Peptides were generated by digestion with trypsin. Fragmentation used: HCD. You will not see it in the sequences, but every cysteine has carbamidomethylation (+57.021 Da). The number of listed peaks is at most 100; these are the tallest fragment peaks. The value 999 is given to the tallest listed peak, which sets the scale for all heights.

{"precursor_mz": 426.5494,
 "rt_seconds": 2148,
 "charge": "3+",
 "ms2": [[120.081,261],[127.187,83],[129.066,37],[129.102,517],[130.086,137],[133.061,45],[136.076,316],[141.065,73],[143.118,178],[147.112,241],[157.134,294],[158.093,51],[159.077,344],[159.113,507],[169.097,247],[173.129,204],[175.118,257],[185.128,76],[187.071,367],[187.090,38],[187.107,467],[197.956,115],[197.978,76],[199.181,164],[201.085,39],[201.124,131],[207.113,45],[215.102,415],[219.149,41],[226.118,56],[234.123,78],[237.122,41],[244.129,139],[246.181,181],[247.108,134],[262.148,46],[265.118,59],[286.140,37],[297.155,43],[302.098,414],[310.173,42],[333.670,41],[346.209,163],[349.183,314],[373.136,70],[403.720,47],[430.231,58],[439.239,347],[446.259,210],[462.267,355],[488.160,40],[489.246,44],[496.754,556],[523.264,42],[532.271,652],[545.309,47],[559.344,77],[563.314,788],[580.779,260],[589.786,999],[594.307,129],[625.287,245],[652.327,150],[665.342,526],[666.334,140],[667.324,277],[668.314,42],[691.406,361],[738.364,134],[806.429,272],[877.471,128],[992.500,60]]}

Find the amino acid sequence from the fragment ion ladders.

The precursor ion (m/z 426.5494, charge 3+) has a neutral mass of 1276.626 Da.

y ions: C-terminus first, starting mass water plus a proton (19.018):
y1 175.118: +156.100 = R
y2 262.148: +87.030 = S
y3 349.183: +87.035 = S
y4 462.267: +113.084 = L/I
y5 563.314: +101.047 = T
y6 691.406: +128.092 = K
y7 806.429: +115.023 = D
y8 877.471: +71.042 = A
y9 992.500: +115.029 = D
From the end of the y ladder to the whole peptide (MH+): 285.13 = possibly E + R, or V + W

b series, read from the N-terminus, beginning at a proton (1.007):
b2 215.102: +214.095 = possibly D + V
b3 286.140: +71.038 = A

Putting the steps together: {214.095}ADADKTLSSR. This is not a full sequence. I and L are not distinguished.

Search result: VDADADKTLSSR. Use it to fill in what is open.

214.095 Da is VD, whose residues add up to 214.095.
Whole peptide: calculated 1276.626 Da, measured 1276.626.

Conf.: high
Assigned peaks: 158.093 [y1-NH3], 159.077 [internal DA-CO], 173.129 [internal LS-CO], 175.118 [y1], 187.071 [internal DA], 187.107 [a2], 201.124 [internal LS], 215.102 [b2], 244.129 [internal DK], 262.148 [y2], 286.140 [b3], 302.098 [internal DAD], 346.209 [y6²⁺], 349.183 [y3], 373.136 [internal DADA], 403.720 [y7²⁺], 430.231 [y8-H2O²⁺], 439.239 [y8²⁺], 462.267 [y4], 496.754 [y9²⁺], 523.264 [y10-H2O²⁺], 532.271 [y10²⁺], 545.309 [y5-H2O], 563.314 [y5], 580.779 [y11-H2O²⁺], 589.786 [y11²⁺], 691.406 [y6], 806.429 [y7], 877.471 [y8], 992.500 [y9]